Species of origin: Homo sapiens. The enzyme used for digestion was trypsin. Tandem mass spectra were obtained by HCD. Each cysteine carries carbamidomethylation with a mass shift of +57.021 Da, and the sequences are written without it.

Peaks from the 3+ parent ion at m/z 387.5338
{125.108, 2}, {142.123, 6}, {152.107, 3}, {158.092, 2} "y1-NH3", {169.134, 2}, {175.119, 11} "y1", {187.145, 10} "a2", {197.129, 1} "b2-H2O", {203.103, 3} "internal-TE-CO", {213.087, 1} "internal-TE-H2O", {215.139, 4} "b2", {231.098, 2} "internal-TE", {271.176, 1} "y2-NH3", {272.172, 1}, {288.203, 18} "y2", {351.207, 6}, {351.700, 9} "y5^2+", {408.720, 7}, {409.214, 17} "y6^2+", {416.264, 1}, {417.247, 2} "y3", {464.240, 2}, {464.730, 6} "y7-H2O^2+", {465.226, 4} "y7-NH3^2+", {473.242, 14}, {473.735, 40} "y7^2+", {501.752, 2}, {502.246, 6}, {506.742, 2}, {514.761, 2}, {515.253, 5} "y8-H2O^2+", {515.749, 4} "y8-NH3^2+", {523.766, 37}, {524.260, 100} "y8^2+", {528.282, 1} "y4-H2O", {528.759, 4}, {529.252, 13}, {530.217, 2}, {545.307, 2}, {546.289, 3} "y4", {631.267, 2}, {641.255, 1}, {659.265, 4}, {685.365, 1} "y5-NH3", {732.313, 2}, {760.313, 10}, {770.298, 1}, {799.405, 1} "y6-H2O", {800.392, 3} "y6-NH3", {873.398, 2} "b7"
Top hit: LTEDREQ[+0.9840]IR
ID confidence: near certain, 99%
Modified residues: deamidation on Q7 | Formula: C47H81N15O19 | Theoretical neutral mass: 1159.5833 Da | Precursor mass error: -3.2 ppm | Cleavages seen: 8 of 8 | Protein: Anthrax toxin receptor 1 (ANTXR1, Q9H6X2) | Location: 95-103 | Neutral mass: 1159.580 Da | Residues the ladder does not order: none